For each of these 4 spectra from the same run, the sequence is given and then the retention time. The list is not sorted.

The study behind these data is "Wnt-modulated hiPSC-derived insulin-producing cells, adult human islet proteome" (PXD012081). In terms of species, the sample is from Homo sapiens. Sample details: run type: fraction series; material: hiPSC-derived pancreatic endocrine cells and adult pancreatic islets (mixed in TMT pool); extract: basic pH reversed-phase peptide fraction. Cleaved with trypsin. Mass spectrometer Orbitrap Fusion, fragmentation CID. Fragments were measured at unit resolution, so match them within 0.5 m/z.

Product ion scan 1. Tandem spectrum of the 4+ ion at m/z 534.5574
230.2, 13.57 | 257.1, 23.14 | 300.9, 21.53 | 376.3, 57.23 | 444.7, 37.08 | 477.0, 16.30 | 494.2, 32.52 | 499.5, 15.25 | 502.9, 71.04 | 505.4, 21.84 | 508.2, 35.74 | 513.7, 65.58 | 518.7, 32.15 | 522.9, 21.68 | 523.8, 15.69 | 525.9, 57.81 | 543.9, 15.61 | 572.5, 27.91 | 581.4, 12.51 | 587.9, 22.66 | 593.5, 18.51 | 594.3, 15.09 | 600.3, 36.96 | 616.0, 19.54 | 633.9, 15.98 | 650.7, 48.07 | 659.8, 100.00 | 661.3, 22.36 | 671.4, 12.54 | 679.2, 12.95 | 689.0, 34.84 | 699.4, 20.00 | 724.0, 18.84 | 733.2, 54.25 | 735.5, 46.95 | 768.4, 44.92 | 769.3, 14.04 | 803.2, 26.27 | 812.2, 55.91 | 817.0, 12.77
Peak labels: 376.3 = y1 +K(tmt); 257.1 = y2++ +H; 600.3 = y3 +S; 671.4 = y4 +A; 508.2 = b5++; 572.5 = b6++ +E; 616.0 = b7++ +S; 659.8 = b8++ +S; 733.2 = b9++ +F; 768.4 = b10++ +A; 812.2 = b11++ +S; 724.0 = b9-H2O++; 803.2 = b11-H2O++
First choice: (tmt)-ALEK(tmt)NESSFASHK(tmt), probability 99%
Retention time: 30.1 min

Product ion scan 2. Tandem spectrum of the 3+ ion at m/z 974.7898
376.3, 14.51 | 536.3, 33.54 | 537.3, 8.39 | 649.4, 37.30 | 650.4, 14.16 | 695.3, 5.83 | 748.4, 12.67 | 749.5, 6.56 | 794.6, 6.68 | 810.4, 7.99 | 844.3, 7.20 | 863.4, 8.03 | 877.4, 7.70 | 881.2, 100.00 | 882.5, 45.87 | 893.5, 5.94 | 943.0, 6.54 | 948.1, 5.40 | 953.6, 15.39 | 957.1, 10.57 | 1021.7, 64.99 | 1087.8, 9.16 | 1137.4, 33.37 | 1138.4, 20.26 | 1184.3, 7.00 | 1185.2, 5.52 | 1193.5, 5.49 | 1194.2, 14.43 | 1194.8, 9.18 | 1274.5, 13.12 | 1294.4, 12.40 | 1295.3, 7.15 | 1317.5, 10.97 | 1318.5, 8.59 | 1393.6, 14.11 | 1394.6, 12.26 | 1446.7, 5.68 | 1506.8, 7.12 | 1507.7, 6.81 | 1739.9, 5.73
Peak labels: 376.3 = y1 +K(tmt); 536.3 = y2 +C(cam); 649.4 = y3 +L; 748.4 = y4 +V; 877.4 = y5 +E; 1021.7 = y14++; 810.4 = b6; 881.2 = b7 +A; 1317.5 = b11; 1446.7 = b12 +E; 1087.8 = b17++; 1137.4 = b18++ +V; 1194.2 = b19++ +L; 1274.5 = b20++ +C(cam); 863.4 = b7-H2O; 695.3 = a5; 537.3 = y2 isotope; 650.4 = y3 isotope; 749.5 = y4 isotope
First choice: (tmt)-GYGESSAPPEIEEYC(cam)M(ox)EVLC(cam)K(tmt), probability 99%
Retention time: 131.6 min

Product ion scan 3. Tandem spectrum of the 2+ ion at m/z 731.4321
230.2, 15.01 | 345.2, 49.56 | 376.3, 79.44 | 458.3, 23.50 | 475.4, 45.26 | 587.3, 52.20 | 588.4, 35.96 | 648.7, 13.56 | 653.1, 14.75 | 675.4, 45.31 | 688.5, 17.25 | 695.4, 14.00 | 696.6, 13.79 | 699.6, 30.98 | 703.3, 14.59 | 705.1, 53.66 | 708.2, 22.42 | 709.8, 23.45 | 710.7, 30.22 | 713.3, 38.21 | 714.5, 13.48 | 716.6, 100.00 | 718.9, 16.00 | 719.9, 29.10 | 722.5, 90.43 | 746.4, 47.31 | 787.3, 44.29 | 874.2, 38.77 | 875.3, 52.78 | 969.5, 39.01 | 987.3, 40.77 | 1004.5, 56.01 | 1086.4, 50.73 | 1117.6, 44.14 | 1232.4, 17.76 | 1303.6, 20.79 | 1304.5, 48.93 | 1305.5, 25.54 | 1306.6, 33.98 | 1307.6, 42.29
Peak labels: 376.3 = y1 +K(tmt); 475.4 = y2 +V; 675.4 = y4 +SL; 746.4 = y5 +A; 875.3 = y6 +E; 1004.5 = y7 +E; 1117.6 = y8 +I; 345.2 = b1 +(tmt)-D; 458.3 = b2 +I; 587.3 = b3 +E; 787.3 = b5 +EA; 874.2 = b6 +S; 1086.4 = b8 +LV; 969.5 = b7-H2O; 722.5 = parent-H2O++
First choice: (tmt)-DIEEASLVK(tmt), probability 99%
Retention time: 62.8 min

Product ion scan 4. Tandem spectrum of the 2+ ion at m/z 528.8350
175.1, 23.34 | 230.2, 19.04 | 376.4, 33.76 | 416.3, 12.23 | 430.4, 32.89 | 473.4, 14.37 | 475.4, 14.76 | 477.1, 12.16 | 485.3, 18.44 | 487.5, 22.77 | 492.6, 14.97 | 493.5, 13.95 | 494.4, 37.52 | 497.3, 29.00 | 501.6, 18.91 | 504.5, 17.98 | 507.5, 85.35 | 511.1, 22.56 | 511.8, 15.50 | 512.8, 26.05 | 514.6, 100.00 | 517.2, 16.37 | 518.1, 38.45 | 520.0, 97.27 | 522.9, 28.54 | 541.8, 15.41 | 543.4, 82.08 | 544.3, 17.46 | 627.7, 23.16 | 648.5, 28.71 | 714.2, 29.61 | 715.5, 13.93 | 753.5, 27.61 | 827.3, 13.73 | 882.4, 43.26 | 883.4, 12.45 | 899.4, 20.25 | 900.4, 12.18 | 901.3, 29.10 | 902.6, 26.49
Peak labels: 175.1 = y1 +R; 514.6 = y4 +PLE; 430.4 = b2 +(tmt)-SL; 543.4 = b3 +I; 753.5 = b5 +PL; 882.4 = b6 +E; 497.3 = y4-NH3; 520.0 = parent-H2O++; 544.3 = b3 isotope; 883.4 = b6 isotope
First choice: (tmt)-SLIPLER, probability 90%
Retention time: 57.1 min